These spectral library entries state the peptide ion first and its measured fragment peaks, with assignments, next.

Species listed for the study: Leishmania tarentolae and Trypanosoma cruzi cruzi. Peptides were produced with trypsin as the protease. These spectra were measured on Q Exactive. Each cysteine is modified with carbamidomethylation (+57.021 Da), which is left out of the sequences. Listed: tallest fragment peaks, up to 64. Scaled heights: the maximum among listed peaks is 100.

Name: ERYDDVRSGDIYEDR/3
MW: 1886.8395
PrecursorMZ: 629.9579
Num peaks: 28
175.12 15 y1
178.05 34
210.03 25
242.00 19
290.15 9 y2
369.56 5
428.70 8
458.84 4
515.26 5
515.87 4
550.10 5
564.24 5 b4
582.25 6 y4
586.94 6 y14+++
597.26 12 b10++
605.30 100 y10++
624.28 6 parent-NH3+++
662.81 6 y11++
679.27 43 b5
695.34 10 y5
801.86 5 y13++
818.45 5
857.37 15 b14++
869.43 4
876.44 5
954.41 5 y8
966.69 5
1035.47 7
Assignment confidence: 90%

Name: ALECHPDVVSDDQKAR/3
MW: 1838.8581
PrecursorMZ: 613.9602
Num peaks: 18
138.04 12
157.13 63 a2
175.12 20 y1
185.13 36 b2
298.10 20 int CH
341.89 14
460.44 15
502.31 26 y4
648.61 16
674.85 17 y12-H2O++
683.85 19 y12++
732.37 31 y6
819.39 100 y7
823.35 17 b7
828.37 35 y14++
922.41 40 b8
1229.62 60 y11
1810.99 19
Assignment confidence: 99%

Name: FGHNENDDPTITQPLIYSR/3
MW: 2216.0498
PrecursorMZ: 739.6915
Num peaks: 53
165.86 2
171.11 2 int PT-CO
175.12 4 y1
181.10 6 int PT-H2O
183.15 4 int PL-CO
199.11 4 int PT
210.03 2
211.14 7 int PL
215.14 3 int TI
230.11 4 int TQ
252.11 2 int HN
262.15 3 y2
294.18 3
324.22 2 int PLI
342.16 4 b3
374.72 3 y6++
395.23 3
425.21 8 y3
429.75 3 y7-H2O++
456.20 3 b4
465.17 4 b8++
538.30 8 y4
541.72 2
555.14 2
555.22 6 b10-H2O++
564.22 4 b10++
585.24 4 b5
651.38 6 y5
667.60 2
725.25 3
731.41 4 y6-NH3
748.43 100 y6
814.31 5 b7
859.47 5 y7-NH3
876.49 16 y7
911.33 5 b8-H2O
912.32 6 b8-NH3
916.49 2
929.34 27 b8
977.54 35 y8
1083.43 3
1090.62 7 y9
1109.43 17 b10-H2O
1127.44 11 b10
1131.90 2
1191.68 3 y10
1223.53 3
1240.52 3 b11
1288.71 2 y11
1323.56 3 b12-H2O
1324.53 2 b12-NH3
1765.81 2
1837.05 2
Assignment confidence: 99%

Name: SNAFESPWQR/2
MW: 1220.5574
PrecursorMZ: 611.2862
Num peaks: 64
87.06 2 N immonium
97.67 2
105.07 2
115.05 9
120.08 23 F immonium
130.07 2
157.06 13
158.09 2 y1-NH3
167.04 5
174.09 6 a2
175.12 14 y1
178.05 2
184.07 2 b2-H2O
185.06 14 b2-NH3
186.09 3 int NA
191.12 13 int AF-CO
199.07 1
202.08 100 b2
210.02 1
219.11 8 int AF
228.10 8
238.08 2
239.09 1
245.12 3 a3
246.11 3
249.12 3 int FE-CO
255.11 4 b3-H2O
256.09 9 b3-NH3
256.14 2 int PW-CO
273.12 57 b3
277.12 5 int FE
284.14 2 int PW
286.15 2 y2-NH3
288.13 3
303.18 4 y2
330.14 2 int AFE-H2O
333.15 1 int NAF
339.13 1
348.16 1 int AFE
355.07 4
356.07 6
357.15 2
364.15 2 int FES
375.17 22
392.19 4 a4
403.16 3 b4-NH3
412.20 3 int PWQ
420.19 2 b4
489.26 2 y3
499.23 1 int SPWQ
504.21 1
531.22 1 b5-H2O
549.23 1 b5
569.29 6 y4-NH3
586.31 32 y4
655.33 2 y5-H2O
656.32 3 y5-NH3
673.34 60 y5
784.37 7 y6-H2O
802.38 57 y6
932.42 1 y7-NH3
949.45 40 y7
1020.49 25 y8
1145.50 2
Assignment confidence: 99%